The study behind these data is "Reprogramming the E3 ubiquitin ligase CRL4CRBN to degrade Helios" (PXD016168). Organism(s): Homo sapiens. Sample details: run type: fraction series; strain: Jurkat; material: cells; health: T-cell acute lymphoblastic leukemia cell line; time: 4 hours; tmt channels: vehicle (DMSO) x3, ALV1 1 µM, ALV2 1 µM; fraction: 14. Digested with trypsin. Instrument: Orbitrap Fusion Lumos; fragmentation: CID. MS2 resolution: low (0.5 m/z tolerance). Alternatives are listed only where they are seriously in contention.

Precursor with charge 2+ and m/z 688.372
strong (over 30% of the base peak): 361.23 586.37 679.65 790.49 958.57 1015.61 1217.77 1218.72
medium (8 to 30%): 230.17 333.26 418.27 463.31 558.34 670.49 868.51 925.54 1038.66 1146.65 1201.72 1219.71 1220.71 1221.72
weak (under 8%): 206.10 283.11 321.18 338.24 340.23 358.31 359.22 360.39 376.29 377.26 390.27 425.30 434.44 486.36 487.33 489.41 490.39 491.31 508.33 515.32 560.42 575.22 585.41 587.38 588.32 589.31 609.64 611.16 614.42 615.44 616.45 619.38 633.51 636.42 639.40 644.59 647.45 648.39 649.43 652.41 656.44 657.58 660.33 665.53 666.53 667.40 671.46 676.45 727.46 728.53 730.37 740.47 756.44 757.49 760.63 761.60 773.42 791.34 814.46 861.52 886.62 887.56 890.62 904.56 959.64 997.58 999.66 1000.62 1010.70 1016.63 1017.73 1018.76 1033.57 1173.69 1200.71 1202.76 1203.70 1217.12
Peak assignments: [(338.24, "y(2)"), (508.33, "y(4)"), (636.42, "y(5)"), (790.49, "y(7)"), (861.52, "y(8)"), (958.57, "y(9)"), (1015.61, "y(10)"), (361.23, "b(1)"), (418.27, "b(2)"), (515.32, "b(3)"), (586.37, "b(4)"), (740.47, "b(6)"), (868.51, "b(7)"), (925.54, "b(8)"), (1038.66, "b(9)"), (1201.72, "b(10)"), (321.18, "y(2)-NH3"), (619.38, "y(5)-NH3"), (676.45, "y(6)-NH3"), (773.42, "y(7)-NH3"), (333.26, "a(1)"), (390.27, "a(2)"), (558.34, "a(4)"), (1173.69, "a(10)"), (679.65, "p-H2O++"), (587.38, "b(4) M+1"), (791.34, "y(7) M+1"), (959.64, "y(9) M+1"), (1016.63, "y(10) M+1"), (1202.76, "b(10) M+1")]
Proposed peptide: [TMT6plex]-MGPAPGQGLYR
Posterior probability: 99%
Modified residues: a TMT 6/10/11-plex tag on the N-terminus
Monoisotopic mass: 1374.7281 Da
Matched intensity: 55%
Backbone bonds with an ion: 9 of 10
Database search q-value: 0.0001
Protein's organism: Homo sapiens
Observed mass: 1374.729 Da
Order not shown by the fragments: P5-G6